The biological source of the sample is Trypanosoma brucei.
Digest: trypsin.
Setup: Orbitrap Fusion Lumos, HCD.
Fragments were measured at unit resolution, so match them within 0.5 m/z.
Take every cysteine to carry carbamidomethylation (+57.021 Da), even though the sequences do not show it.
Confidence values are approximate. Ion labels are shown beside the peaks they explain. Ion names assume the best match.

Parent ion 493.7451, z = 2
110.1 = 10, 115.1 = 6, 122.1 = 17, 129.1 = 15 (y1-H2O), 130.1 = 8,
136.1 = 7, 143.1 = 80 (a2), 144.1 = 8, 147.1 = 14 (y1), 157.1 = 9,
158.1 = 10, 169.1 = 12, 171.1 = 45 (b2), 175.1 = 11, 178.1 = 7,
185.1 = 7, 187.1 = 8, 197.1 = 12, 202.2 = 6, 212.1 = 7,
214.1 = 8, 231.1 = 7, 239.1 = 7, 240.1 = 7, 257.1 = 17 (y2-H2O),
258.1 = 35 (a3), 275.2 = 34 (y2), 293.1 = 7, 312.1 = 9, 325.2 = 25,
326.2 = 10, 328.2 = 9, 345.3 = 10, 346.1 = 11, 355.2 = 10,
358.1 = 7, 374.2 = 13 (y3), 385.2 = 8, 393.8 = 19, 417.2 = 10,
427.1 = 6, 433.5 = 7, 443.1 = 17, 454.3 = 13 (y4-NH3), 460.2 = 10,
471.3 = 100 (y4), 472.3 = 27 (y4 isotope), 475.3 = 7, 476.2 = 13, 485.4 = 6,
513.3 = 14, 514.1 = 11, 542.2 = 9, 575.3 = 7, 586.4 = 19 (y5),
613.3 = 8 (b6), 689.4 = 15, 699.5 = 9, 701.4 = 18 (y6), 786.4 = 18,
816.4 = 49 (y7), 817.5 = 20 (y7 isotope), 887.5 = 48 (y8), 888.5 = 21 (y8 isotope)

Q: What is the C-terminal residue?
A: That is lysine (K).

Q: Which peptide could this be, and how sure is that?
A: VADDDPVQK
Match confidence: confident

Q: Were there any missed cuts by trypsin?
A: The peptide contains none.

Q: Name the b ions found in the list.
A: b2 and b6.

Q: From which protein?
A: DUF3456 domain-containing protein (Tb11.02.2840, Q385Q0), residues 47 to 55.